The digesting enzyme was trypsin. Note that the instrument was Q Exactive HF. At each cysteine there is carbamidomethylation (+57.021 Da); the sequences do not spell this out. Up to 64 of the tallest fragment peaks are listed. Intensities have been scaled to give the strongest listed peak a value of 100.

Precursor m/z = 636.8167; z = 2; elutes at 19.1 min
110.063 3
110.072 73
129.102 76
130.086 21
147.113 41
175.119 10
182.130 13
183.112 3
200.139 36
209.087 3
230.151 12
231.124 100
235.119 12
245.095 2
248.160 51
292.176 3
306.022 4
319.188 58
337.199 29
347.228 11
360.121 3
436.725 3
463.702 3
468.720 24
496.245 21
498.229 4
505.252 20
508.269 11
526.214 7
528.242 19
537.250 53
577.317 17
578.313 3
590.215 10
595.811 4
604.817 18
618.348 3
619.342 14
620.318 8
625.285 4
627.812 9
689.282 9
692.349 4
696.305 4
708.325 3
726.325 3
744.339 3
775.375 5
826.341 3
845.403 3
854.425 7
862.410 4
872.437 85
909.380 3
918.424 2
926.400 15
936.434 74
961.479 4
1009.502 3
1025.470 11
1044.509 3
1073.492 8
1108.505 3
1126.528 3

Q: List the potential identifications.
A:
* AKHPM(+15.99)DTEVTK 0.99

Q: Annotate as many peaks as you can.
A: immonium H (110.072); y1-H2O (129.102); y1-NH3 (130.086); y1 (147.113); b2-H2O (182.130); b2-NH3 (183.112); b2 (200.139); y2-H2O (230.151); int(HP) (235.119); int(PM(+15.99)) (245.095); y2 (248.160); b3-H2O (319.188); b3 (337.199); y3 (347.228); int(PM(+15.99)D) (360.121); y8-CH4SO++ (436.725); b8++ (463.702); y8++ (468.720); y9-CH4SO++ (505.252); y9-H2O++ (528.242); y9++ (537.250); y5 (577.317); int(PM(+15.99)DTE) (590.215); p-CH4SO++ (604.817); p-H2O++ (627.812); int(PM(+15.99)DTEV) (689.282); y6 (692.349); b6 (696.305); b8-CH4SO (862.410); y8-CH4SO (872.437); b8-NH3 (909.380); y8-H2O (918.424); b8 (926.400); y8 (936.434); b9-CH4SO (961.479); b9 (1025.470); y9 (1073.492); b10-H2O (1108.505); b10 (1126.528)

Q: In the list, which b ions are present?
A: b2, b3, b6, b8, b9 and b10.

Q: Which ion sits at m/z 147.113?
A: m/z 147.113 = y1; the last residue (K), charge 1+.

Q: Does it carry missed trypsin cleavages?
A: The peptide has 1, after K2.